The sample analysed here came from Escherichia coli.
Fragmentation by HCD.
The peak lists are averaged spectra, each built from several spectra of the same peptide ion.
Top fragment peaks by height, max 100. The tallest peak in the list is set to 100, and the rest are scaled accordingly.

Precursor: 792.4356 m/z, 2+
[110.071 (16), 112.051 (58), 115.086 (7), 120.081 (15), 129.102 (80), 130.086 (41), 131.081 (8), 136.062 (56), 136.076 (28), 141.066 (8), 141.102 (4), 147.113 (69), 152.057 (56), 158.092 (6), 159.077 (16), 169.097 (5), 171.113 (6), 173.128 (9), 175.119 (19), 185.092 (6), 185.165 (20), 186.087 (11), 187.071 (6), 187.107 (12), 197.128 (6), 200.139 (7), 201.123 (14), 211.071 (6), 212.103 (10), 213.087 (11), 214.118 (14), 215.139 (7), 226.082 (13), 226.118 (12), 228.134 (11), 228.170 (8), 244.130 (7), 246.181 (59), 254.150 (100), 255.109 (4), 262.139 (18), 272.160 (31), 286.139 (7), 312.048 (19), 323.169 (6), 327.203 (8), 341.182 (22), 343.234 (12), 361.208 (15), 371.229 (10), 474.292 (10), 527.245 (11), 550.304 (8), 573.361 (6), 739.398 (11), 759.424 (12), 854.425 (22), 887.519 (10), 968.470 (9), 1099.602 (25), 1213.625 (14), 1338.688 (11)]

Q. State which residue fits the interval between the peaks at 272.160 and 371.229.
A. The interval measures 99.069 and matches valine (V), residue mass 99.068.

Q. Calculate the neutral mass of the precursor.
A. It is 1582.857 Da, since (m/z − 1.00728) × 2 gives that value.

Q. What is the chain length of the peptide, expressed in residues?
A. 15 residues long.

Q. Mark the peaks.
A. 147.11 [y1 +K] | 246.18 [y2 +V] | 361.21 [y3 +D] | 474.29 [y4 +I] | 573.36 [y5 +V] | 759.42 [y7 +GE] | 887.52 [y8 +K] | 1099.60 [y10 +PD] | 550.30 [y10++] | 159.08 [b2 +AS] | 272.16 [b3 +L] | 371.23 [b4 +V] | 1338.69 [b13] | 129.10 [y1-H2O] | 130.09 [y1-NH3] | 228.17 [y2-H2O] | 141.07 [b2-H2O] | 254.15 [b3-H2O] | 131.08 [a2] | 343.23 [a4] | 286.14 [int. GEV] | 327.20 [int. LVN] | 341.18 [int. PDK] | 527.25 [int. PDKGE]

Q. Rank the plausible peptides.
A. ASLVNPDKGEVIDVK
Confidence: very strong